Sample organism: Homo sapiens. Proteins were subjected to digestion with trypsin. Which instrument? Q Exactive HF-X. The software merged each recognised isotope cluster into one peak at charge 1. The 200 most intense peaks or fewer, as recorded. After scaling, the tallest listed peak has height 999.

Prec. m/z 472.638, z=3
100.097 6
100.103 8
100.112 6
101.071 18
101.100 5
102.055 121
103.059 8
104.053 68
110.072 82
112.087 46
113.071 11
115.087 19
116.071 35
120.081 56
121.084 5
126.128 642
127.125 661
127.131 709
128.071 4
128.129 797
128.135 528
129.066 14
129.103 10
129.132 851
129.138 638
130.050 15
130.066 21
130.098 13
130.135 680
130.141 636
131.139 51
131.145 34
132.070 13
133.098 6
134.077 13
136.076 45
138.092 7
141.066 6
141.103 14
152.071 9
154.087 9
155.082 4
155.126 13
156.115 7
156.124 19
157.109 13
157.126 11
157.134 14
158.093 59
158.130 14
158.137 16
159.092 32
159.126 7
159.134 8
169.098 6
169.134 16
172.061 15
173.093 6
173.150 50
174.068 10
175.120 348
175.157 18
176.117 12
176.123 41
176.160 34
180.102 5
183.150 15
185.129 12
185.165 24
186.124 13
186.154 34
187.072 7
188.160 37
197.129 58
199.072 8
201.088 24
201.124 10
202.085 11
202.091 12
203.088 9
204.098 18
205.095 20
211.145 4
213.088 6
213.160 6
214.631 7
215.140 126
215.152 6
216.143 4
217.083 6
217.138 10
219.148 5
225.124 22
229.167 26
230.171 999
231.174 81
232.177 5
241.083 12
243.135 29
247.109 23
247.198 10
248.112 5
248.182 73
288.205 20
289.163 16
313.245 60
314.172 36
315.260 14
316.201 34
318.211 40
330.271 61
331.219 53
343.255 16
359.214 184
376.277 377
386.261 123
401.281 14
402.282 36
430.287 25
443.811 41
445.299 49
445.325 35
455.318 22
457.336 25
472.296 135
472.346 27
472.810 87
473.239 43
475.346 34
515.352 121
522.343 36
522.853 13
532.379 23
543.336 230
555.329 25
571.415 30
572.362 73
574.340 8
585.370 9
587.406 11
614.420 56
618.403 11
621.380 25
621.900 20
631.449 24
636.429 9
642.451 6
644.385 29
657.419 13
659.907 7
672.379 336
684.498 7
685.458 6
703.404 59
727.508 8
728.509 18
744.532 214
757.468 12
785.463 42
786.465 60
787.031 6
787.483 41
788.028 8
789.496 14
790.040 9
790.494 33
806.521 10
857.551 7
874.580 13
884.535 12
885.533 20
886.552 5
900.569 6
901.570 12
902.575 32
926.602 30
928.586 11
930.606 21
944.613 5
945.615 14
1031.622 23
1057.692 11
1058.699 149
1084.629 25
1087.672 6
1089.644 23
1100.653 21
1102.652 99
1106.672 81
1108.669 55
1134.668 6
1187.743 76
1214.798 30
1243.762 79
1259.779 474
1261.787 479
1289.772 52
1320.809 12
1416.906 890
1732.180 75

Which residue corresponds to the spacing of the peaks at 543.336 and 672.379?
With a residue mass of 129.043, glutamate (E) matches the gap of 129.043.

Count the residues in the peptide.
Length: 8 residues.

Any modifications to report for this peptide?
Yes, it carries a TMT 6/10/11-plex tag on the N-terminus and a TMT 6/10/11-plex tag on K7.

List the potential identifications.
[+229.1629]-ELAELVK[+229.1629]R - very high, 99%

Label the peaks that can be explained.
{"102.055": "imm(E)", "103.059": "imm(E) isotope", "112.087": "imm(R-NH3)", "126.128": "reporter ion", "127.125": "reporter ion", "127.131": "reporter ion", "128.129": "reporter ion", "128.135": "reporter ion", "129.132": "reporter ion", "129.138": "reporter ion", "130.135": "reporter ion", "130.141": "reporter ion", "131.139": "reporter ion", "131.145": "reporter ion", "157.109": "y(1)-H2O", "158.093": "y(1)-NH3", "175.120": "y(1)", "176.123": "y(1) isotope", "230.171": "whole tag", "231.174": "whole tag isotope", "232.177": "whole tag 2nd isotope", "314.172": "internal LAE", "331.219": "a(1)", "359.214": "b(1)", "515.352": "y(2)-NH3", "532.379": "y(2)", "543.336": "b(3)", "614.420": "y(3)-NH3", "631.449": "y(3)", "644.385": "a(4)", "672.379": "b(4)", "727.508": "y(4)-NH3", "744.532": "y(4)", "757.468": "a(5)", "785.463": "b(5)", "884.535": "b(6)", "926.602": "y(6)-H2O", "944.613": "y(6)", "1057.692": "y(7)"}

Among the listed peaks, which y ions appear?
y1, y2, y3, y4, y6 and y7.

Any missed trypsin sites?
missed=1; after K7.